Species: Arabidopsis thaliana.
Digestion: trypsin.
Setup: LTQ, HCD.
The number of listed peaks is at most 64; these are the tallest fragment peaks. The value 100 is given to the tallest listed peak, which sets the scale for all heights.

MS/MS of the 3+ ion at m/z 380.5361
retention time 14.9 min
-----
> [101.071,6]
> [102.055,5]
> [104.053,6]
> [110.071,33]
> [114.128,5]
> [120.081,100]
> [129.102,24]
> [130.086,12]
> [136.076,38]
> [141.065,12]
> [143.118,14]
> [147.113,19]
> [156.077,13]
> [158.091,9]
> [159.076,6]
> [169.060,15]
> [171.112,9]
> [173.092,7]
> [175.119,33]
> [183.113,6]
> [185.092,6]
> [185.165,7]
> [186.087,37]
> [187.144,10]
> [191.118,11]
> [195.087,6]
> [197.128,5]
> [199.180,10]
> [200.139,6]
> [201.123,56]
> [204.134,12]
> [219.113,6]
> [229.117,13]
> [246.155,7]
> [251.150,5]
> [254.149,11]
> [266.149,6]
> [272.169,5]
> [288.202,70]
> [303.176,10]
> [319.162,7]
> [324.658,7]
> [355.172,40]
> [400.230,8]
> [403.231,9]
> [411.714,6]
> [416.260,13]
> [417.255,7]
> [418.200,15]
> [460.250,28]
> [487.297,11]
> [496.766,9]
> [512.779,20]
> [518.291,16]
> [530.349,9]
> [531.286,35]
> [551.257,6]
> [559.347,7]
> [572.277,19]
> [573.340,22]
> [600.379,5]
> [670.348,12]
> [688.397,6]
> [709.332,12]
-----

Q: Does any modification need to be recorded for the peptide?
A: None.

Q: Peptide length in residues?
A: The peptide has 10 residues.

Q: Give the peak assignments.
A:
ion	m/z
y1	175.119
y2	272.169
y3	400.230
y5	572.277
y6	709.332
y6^2	355.172
y7^2	411.714
y9^2	496.766
b2	219.113
y1-NH3	158.091
a2	191.118
imm(Q)	101.071
imm(H)	110.071
imm(F)	120.081

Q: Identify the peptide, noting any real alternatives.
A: FAVIHGDQPR, very high, 99%